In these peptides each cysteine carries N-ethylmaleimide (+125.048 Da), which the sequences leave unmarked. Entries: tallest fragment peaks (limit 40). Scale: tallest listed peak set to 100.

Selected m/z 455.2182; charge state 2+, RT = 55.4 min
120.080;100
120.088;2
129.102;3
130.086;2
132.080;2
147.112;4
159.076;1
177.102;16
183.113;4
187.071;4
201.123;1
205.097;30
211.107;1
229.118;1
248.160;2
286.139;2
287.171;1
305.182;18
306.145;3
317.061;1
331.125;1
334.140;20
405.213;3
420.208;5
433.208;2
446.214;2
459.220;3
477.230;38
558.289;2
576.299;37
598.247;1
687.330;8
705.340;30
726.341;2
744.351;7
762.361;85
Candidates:
#1 FGEVGDGTK - 99%
Modifications: none; Chemical formula: C39H60N10O15; Calculated mass: 908.4240 Da; Intensity explained: 97%; Bonds covered: 8 of 8; Specificity: one end was not made by the enzyme
Interpreted peaks:
- y_1, 147.112
- y_2, 248.160
- y_3, 305.182
- y_4, 420.208
- y_5, 477.230
- y_6, 576.299
- y_7, 705.340
- y_8, 762.361
- b_2, 205.097
- b_3, 334.140
- b_4, 433.208
- y_1-18, 129.102
- y_1-17, 130.086
- y_3-18, 287.171
- y_5-18, 459.220
- y_6-18, 558.289
- y_7-18, 687.330
- y_8-18, 744.351
- a_2, 177.102
- a_3, 306.145
- a_4, 405.213
- p-18^2+, 446.214
- int. GT, 159.076
- int. GE, 187.071
- int. EV-28, 201.123
- int. EV-18, 211.107
- int. EV, 229.118
- int. GEV, 286.139
- int. GDGT, 331.125
- Imm-F, 120.080

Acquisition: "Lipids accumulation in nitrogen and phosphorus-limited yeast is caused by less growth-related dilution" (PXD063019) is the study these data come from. Organisms in this study: Yarrowia lipolytica and Rhodotorula toruloides. Sample details: strain: IFO0880; material: cells; method: label-free data-dependent acquisition, Orbitrap Fusion Lumos. Digested with trypsin. Fragmentation was carried out by HCD.